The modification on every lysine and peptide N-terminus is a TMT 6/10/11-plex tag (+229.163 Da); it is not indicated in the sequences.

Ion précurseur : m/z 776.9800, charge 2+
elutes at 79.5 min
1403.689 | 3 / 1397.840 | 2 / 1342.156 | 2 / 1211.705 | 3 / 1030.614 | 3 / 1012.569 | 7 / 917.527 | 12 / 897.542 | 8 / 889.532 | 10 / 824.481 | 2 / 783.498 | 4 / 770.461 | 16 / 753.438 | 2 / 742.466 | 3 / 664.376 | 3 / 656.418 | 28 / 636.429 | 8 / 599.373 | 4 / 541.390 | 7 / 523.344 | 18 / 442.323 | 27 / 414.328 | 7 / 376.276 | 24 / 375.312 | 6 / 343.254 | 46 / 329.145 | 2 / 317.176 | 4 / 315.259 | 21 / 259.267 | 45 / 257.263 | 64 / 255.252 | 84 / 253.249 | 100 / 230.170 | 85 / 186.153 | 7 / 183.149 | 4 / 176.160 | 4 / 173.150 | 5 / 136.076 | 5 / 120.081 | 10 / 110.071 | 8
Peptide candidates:
* LVVDNFLFK (99%)
Mods: only the fixed ones | Theoretical neutral mass: 1551.9430 Da | Precursor error: +1.5 ppm | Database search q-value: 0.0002 | From protein: isopentenyl-diphosphate Delta-isomerase (KIW84_033422, A0A9D4Y0M5) | Location: 273-281 | Species: Pisum sativum
Labelled peaks:
mz,ion
376.276,y1+
523.344,y2+
636.429,y3+
783.498,y4+
897.542,y5+
1012.569,y6+
343.254,b1+
442.323,b2+
541.390,b3+
656.418,b4+
770.461,b5+
917.527,b6+
1030.614,b7+
753.438,b5-NH3+
315.259,a1+
414.328,a2+
742.466,a5+
889.532,a6+
329.145,int(VDN)
120.081,F immonium
230.170,whole tag

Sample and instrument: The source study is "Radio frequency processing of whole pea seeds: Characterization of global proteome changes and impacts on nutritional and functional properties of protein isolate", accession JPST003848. Sample species: Lathyrus oleraceus subsp. oleraceus. Experimental condition: material: seed protein isolate. Digestion enzyme: trypsin. The instrument was Q Exactive.